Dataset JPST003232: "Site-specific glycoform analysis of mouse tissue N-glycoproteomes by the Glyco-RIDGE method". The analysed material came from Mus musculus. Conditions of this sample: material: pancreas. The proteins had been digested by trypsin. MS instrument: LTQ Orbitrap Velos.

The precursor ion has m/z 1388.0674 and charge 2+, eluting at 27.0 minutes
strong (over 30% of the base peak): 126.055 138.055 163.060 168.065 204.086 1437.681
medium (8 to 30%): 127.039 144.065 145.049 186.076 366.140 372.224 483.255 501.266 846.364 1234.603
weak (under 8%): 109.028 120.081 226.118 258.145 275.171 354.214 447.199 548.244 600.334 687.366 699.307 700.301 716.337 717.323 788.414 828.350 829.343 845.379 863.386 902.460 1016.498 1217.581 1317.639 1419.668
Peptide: FANNTSVEPQK with an N-glycan of composition HexNAc2Hex7 (+1540.529 Da) (unlocalised) (probable)
Neutral mass: 2774.120 Da
Matched peaks: 275.17: y2; 372.22: y3; 501.27: y4; 600.33: y5; 687.37: y6; 788.41: y7; 902.46: y8; 1016.50: y9; 447.20: b4; 548.24: b5; 863.39: b8; 258.15: y2-NH3; 354.21: y3-H2O; 483.26: y4-H2O; 716.34: b7-H2O; 717.32: b7-NH3; 845.38: b8-H2O; 846.36: b8-NH3; 138.06: oxonium HexNAc fragment; 144.07: oxonium HexNAc fragment; 168.07: oxonium HexNAc-2H2O; 186.08: oxonium HexNAc-H2O; 204.09: oxonium HexNAc; 366.14: oxonium HexHexNAc; 1234.60: Y0; 1437.68: Y1; 226.12: int. PQ; 120.08: immonium F